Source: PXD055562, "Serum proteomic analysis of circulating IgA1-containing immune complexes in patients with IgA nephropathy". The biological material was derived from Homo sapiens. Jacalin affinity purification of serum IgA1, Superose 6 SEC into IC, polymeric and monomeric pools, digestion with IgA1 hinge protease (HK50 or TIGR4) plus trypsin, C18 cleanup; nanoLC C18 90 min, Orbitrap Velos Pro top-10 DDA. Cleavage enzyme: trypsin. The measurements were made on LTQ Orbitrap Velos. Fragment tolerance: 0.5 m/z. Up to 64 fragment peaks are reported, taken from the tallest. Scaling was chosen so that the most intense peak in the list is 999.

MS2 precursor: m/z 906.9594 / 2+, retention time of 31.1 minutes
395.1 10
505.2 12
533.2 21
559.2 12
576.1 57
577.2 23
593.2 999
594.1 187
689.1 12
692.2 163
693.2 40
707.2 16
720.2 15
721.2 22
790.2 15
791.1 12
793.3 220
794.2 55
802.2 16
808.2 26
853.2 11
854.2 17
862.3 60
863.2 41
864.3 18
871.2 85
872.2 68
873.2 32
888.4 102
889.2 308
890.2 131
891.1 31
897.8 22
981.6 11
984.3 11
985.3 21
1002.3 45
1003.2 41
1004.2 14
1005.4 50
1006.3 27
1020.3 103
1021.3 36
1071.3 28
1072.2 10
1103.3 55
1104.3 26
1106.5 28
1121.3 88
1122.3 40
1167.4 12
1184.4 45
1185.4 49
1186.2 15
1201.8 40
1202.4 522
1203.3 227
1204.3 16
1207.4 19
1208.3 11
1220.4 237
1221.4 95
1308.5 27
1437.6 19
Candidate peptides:
- NNFETTTVITVPTGYR	99%
Formula: C80H125N21O27
Monoisotopic mass: 1811.9054 Da
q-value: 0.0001
Source protein: Complement C1r subcomponent (C1R, P00736)
Position in protein: 40-55
Cleavage: one end was not made by the enzyme
Order not fixed by the main ion series: N1-E4, V8-I9, P12-T13, G14-R16
Annotation:
* 593.2 = y5
* 1202.4 = b11-H2O
* 889.2 = b8-H2O
* 1220.4 = b11
* 1203.3 = b11-H2O 13C
* 793.3 = y7
* 594.1 = y5 13C
* 692.2 = y6
* 1020.3 = b9
* 888.4 = y8-H2O
* 1221.4 = b11 13C
* 1121.3 = b10
* 576.1 = y5-NH3
* 794.2 = y7 13C
* 1103.3 = b10-H2O
* 1005.4 = y9
* 1002.3 = b9-H2O
* 1122.3 = b10 13C
* 693.2 = y6 13C
* 1021.3 = b9 13C
* 1106.5 = y10
* 1308.5 = y12
* 1006.3 = y9 13C
* 808.2 = b7
* 577.2 = y5-NH3 13C
* 897.8 = p-H2O(2+)
* 395.1 = y3